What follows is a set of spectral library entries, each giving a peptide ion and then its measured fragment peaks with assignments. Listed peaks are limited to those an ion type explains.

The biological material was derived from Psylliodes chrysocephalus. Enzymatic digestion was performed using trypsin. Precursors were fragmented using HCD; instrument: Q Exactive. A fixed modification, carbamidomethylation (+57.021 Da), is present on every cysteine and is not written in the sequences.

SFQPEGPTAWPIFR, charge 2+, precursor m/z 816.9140
[
1270.658, 100 "y(11)"
207.113, 54 "a(2)"
635.833, 46 "y(11)++"
532.325, 44 "y(4)"
1044.563, 39 "y(9)"
227.103, 29 "internal PE"
690.857, 29 "y(12)-H2O++"
235.108, 26 "b(2)"
718.404, 22 "y(5)"
987.539, 22 "y(8)"
120.081, 19 "immonium F"
199.108, 16 "internal PT"
363.166, 13 "b(3)"
175.119, 11 "y(1)"
284.124, 11 "internal PEG"
1173.605, 11 "y(10)"
789.443, 11 "y(6)"
276.134, 6 "internal FQ"
159.094, 6 "immonium W"
626.830, 6 "y(11)-H2O++"
701.381, 5 "y(5)-NH3"
553.263, 4 "internal PEGPTA"
494.272, 4 "y(8)++"
322.186, 4 "y(2)"
]
ID confidence: 99%

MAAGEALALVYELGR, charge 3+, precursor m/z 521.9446
[
637.331, 100 "y(5)"
136.076, 44 "immonium Y"
736.398, 42 "y(6)"
474.267, 34 "y(4)"
345.224, 33 "y(3)"
715.349, 20 "b(8)"
185.164, 16 "internal LV-CO"
849.478, 15 "y(7)"
531.224, 15 "b(6)"
175.119, 14 "y(1)"
644.303, 12 "b(7)"
232.140, 11 "y(2)"
920.512, 10 "y(8)"
213.160, 9 "internal LV"
175.090, 5 "a(2)"
293.112, 5 "internal YE"
258.107, 5 "internal AGE"
329.145, 5 "internal AAGE"
185.128, 5 "internal AL"
460.183, 4 "b(5)"
203.084, 4 "b(2)"
319.168, 4 "y(5)++"
157.133, 4 "internal AL-CO"
328.197, 3 "y(3)-NH3"
]
ID confidence: 99%

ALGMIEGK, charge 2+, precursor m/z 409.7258
[
86.097, 100 "immonium L/I"
157.133, 50 "a(2)"
634.323, 15 "y(6)"
185.128, 10 "b(2)"
204.134, 8 "y(2)"
147.113, 5 "y(1)"
129.102, 5 "y(1)-H2O"
333.177, 5 "y(3)"
84.081, 4 "immonium K-NH3"
446.260, 4 "y(4)"
242.149, 3 "b(3)"
315.165, 3 "y(3)-H2O"
130.086, 3 "y(1)-NH3"
302.151, 3 "internal LGM"
189.069, 2 "internal GM"
]
ID confidence: 99%